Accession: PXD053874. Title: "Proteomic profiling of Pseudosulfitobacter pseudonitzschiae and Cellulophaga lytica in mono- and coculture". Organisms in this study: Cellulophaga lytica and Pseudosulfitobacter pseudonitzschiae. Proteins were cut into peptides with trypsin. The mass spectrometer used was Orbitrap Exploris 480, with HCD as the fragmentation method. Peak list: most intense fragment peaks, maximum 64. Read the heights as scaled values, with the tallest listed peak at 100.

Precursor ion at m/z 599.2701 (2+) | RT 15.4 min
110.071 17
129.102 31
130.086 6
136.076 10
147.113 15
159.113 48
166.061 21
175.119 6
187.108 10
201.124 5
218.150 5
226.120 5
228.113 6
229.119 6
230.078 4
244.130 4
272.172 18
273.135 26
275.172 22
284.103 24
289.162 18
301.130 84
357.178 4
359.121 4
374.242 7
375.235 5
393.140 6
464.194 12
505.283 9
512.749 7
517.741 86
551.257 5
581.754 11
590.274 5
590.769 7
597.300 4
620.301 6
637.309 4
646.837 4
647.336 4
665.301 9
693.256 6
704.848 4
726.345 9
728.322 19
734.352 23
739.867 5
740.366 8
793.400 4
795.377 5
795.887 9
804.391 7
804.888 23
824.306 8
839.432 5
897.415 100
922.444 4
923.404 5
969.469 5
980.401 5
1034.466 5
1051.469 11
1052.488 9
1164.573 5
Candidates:
  YHYNDMVGAK, probability 0.90
PTMs: none; Elemental formula: C53H76N14O16S; Bond coverage: 8 of 9; Protein: Uncharacterized protein (Celly_1607, F0RA87); Protein's organism: Cellulophaga lytica; Residues the ladder does not order: N4-D5
Assigned peaks: 110.071 (imm. H), 129.102 (y1-H2O), 130.086 (y1-NH3), 136.076 (imm. Y), 147.113 (y1), 201.124 (y2-NH3), 218.150 (y2), 230.078 (int ND), 273.135 (a2), 275.172 (y3), 301.130 (b2), 374.242 (y4), 393.140 (int YND), 464.194 (b3), 505.283 (y5), 517.741 (y9^2), 734.352 (y7), 824.306 (b6), 897.415 (y8), 980.401 (b8), 1034.466 (y9)